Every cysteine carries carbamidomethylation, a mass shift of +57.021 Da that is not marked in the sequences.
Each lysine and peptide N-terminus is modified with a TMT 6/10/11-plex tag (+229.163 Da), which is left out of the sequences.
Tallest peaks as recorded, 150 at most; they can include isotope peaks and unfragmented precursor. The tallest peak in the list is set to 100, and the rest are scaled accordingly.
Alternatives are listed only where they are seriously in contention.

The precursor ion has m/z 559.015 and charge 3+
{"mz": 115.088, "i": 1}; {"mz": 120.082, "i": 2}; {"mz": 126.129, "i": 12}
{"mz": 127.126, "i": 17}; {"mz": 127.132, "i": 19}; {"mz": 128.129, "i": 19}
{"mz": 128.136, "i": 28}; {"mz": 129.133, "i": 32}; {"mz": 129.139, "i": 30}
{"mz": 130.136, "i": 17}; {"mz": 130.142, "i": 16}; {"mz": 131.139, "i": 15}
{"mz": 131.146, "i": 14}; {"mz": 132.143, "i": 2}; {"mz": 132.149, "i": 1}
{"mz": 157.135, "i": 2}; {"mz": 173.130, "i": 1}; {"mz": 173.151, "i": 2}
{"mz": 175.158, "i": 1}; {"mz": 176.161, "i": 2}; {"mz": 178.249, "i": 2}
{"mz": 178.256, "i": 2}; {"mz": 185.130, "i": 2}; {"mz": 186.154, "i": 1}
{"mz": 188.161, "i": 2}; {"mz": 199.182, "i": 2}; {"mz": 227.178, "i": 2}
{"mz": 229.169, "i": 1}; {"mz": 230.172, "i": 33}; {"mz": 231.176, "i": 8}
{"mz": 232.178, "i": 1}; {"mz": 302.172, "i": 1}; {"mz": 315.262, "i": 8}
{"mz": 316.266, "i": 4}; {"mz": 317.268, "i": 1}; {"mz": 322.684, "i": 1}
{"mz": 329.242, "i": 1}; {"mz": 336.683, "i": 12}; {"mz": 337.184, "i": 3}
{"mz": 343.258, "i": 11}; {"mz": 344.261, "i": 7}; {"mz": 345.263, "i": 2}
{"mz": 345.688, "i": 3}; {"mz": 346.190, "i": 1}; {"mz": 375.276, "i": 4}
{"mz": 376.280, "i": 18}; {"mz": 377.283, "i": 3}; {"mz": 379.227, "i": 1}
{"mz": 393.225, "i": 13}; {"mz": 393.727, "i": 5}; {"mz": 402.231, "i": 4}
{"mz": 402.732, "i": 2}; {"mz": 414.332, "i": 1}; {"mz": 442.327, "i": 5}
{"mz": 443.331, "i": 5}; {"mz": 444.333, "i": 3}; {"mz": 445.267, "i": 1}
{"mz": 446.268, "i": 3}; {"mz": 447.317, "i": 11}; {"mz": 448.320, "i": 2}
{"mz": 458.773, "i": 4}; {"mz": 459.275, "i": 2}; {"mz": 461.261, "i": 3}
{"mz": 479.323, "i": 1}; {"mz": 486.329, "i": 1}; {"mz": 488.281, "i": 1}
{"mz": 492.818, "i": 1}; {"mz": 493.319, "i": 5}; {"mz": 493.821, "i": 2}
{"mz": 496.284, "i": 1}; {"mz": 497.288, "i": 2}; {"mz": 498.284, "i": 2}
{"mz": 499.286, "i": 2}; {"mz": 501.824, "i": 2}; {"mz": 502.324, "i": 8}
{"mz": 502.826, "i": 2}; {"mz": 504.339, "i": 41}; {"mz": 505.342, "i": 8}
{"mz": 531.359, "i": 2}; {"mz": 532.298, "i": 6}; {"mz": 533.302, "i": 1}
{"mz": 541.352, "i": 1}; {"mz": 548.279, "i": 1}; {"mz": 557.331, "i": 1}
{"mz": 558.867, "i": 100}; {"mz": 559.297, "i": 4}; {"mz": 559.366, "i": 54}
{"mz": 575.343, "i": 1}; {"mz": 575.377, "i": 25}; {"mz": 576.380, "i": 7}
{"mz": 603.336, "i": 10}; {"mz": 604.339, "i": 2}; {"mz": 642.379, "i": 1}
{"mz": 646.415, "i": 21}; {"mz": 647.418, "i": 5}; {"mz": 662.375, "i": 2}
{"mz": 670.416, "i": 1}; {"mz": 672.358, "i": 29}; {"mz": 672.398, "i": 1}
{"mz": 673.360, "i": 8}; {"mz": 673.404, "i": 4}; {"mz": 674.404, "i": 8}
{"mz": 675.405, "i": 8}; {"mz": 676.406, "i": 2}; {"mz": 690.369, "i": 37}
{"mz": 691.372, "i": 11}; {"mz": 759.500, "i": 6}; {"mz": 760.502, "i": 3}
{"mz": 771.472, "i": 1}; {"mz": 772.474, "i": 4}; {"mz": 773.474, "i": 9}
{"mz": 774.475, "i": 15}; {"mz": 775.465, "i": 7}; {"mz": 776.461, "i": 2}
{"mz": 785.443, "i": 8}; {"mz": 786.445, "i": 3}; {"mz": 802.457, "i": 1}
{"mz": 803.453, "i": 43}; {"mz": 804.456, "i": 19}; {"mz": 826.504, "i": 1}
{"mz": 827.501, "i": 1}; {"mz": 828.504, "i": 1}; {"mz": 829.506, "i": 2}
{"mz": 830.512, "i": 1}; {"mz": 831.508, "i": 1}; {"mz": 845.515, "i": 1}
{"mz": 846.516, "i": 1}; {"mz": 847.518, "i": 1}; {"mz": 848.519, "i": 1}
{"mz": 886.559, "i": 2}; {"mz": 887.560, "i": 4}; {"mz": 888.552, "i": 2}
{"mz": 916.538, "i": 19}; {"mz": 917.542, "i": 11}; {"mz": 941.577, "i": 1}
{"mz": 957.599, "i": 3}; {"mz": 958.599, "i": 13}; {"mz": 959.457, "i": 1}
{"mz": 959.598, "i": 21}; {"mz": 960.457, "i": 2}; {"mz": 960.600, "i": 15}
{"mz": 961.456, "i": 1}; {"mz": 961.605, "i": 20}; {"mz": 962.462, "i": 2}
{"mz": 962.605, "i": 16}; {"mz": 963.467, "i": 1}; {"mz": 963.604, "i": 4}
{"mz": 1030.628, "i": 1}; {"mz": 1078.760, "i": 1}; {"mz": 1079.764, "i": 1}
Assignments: 376.280 [y1], 447.317 [y2], 504.339 [y3], 575.377 [y4], 646.415 [y5], 759.500 [y6], 461.261 [b3], 532.298 [b4], 603.336 [b5], 690.369 [b6], 803.453 [b7], 916.538 [b8], 486.329 [y3-H2O], 672.358 [b6-H2O], 785.443 [b7-H2O], 575.343 [a5], 662.375 [a6], 157.135 [internal LA-CO], 185.130 [internal LA], 199.182 [internal LL-CO], 227.178 [internal LL], 230.172 [tag ion], 126.129 [reporter], 127.126 [reporter], 127.132 [reporter], 128.129 [reporter], 128.136 [reporter], 129.133 [reporter], 129.139 [reporter], 130.136 [reporter], 130.142 [reporter], 131.139 [reporter], 131.146 [reporter], 132.143 [reporter M+1], 132.149 [reporter M+1], 231.176 [tag ion M+1], 232.178 [tag ion M+2], 377.283 [y1 M+1], 448.320 [y2 M+1], 505.342 [y3 M+1], 533.302 [b4 M+1], 576.380 [y4 M+1], 604.339 [b5 M+1], 647.418 [y5 M+1], 673.360 [b6-H2O M+1], 691.372 [b6 M+1], 760.502 [y6 M+1], 786.445 [b7-H2O M+1], 804.456 [b7 M+1], 917.542 [b8 M+1]
Rank 1: SGSAASLLLAAGAK [firm]
Modified residues: only the fixed ones | Elemental formula: C68[13C]8H133N17[15N]2O22 | Bonds covered: 11 of 13 | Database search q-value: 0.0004 | From protein: ATP-dependent Clp protease proteolytic subunit 1 (clpP1, Q250C6) | Species: Desulfitobacterium hafniense | Neutral mass: 1674.023 Da | Order taken from the database: S1-S3

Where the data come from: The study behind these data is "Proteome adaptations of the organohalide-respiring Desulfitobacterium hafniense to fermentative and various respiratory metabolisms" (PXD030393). The sample derives from Desulfitobacterium hafniense DCB-2. Conditions of this sample: strain: DCB-2; material: cells; extract: OFF-Gel peptide fraction; fraction: 12. Digestion of the proteins employed trypsin. Recorded with HCD fragmentation (instrument: Orbitrap Fusion Lumos).